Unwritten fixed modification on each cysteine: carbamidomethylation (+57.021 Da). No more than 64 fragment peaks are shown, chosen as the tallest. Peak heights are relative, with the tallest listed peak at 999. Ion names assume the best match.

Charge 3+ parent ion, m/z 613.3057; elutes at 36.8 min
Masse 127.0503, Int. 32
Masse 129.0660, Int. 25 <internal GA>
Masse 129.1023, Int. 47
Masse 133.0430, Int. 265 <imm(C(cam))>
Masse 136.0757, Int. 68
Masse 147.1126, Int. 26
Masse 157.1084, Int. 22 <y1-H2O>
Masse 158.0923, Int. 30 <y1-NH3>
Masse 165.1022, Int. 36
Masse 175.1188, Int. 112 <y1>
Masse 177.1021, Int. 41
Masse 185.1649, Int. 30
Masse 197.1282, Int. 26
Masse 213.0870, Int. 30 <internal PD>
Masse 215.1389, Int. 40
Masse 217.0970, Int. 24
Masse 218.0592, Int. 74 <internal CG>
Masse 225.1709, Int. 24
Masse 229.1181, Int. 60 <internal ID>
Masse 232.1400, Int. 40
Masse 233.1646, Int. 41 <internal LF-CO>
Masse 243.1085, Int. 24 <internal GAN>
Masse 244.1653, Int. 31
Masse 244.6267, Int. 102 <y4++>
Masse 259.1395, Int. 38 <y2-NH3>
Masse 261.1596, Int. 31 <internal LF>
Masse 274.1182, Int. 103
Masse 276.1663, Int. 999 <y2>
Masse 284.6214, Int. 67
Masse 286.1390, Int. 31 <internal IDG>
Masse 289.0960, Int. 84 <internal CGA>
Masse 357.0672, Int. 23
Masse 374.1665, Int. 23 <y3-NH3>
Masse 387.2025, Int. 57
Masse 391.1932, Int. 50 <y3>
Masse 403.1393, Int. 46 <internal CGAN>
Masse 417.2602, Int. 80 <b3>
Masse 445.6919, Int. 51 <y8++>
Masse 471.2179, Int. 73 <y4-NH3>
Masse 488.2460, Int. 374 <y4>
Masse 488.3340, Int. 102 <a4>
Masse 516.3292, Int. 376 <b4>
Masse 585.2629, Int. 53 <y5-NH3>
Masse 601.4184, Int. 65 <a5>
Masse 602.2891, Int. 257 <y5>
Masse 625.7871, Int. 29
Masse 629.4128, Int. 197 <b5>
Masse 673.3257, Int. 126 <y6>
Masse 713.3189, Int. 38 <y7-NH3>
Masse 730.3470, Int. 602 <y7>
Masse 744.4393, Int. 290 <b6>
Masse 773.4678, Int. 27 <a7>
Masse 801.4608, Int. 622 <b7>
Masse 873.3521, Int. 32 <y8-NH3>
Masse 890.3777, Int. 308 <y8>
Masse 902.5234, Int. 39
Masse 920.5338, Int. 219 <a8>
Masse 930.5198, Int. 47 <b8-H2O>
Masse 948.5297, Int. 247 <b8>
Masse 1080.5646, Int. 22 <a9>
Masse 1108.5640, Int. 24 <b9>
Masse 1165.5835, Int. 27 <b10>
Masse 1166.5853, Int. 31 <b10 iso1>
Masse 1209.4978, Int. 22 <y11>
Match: RLFVIDGFCGANPDTR
Match confidence: confident
Calculated mass: 1836.8941 Da
Explained intensity: 89%
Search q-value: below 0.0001
From protein: Phosphoenolpyruvate carboxykinase (ATP) (pckA, B6EGP7)
Protein positions: 117-132
Neutral mass: 1836.895 Da
Residues whose order the peaks leave open: R1-F3

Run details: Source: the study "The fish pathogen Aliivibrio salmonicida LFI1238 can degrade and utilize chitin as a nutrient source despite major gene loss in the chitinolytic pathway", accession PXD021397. organism=Aliivibrio salmonicida LFI1238. Protease used: trypsin. Acquisition: HCD on Q Exactive.